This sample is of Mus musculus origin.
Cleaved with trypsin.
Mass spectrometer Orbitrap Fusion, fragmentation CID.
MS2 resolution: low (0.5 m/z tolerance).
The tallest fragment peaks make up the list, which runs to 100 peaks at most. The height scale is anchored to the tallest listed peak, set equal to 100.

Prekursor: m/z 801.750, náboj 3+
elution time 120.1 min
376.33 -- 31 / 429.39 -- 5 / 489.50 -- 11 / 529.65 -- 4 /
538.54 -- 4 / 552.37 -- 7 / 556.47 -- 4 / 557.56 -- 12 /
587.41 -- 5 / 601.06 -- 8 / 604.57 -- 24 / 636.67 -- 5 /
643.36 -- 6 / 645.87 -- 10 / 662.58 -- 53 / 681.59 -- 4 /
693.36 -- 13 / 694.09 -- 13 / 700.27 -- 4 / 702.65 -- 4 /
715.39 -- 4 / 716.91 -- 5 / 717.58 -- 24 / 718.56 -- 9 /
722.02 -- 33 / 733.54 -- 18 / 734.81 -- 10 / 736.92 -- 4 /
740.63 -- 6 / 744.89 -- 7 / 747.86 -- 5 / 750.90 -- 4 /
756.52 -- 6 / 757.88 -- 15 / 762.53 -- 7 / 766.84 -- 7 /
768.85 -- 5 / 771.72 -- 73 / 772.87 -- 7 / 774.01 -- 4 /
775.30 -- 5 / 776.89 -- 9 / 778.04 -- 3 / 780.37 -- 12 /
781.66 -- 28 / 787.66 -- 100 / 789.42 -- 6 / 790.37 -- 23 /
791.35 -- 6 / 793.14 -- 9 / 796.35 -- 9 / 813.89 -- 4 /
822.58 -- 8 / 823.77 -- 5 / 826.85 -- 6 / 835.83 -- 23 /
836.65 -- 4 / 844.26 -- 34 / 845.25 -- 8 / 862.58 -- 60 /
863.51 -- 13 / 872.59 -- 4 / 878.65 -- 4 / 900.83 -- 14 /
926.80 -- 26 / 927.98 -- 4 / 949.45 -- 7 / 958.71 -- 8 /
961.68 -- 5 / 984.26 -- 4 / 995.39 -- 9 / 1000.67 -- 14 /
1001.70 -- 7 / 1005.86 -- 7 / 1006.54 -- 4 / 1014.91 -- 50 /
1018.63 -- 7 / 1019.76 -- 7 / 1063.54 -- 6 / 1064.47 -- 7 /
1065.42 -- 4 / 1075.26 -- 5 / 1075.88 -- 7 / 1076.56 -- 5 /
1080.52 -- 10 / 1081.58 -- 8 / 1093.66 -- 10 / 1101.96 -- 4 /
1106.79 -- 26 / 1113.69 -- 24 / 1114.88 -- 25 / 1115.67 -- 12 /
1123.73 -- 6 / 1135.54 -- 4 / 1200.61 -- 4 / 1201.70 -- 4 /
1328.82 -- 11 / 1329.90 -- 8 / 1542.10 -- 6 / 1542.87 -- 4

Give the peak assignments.
376.33 = y1, 489.50 = y2, 556.47 = b2, 557.56 = b7++, 587.41 = y3-NH3, 601.06 = b8++, 604.57 = y3, 643.36 = b3, 645.87 = y10++, 702.65 = y11++, 722.02 = b11++, 733.54 = y4, 756.52 = b4, 771.72 = b12++, 835.83 = b13++, 862.58 = y5, 863.51 = y5 isotope, 900.83 = b14++, 961.68 = y6, 1000.67 = b6 or y7-H2O, 1014.91 = b16++, 1018.63 = y7, 1113.69 = b7, 1200.61 = b8, 1201.70 = b8 isotope, 1328.82 = b9, 1329.90 = b9 isotope

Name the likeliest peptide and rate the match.
[+229.1629]-YYSLDELSQGGVEEDLK[+229.1629]
Certainty: 0.99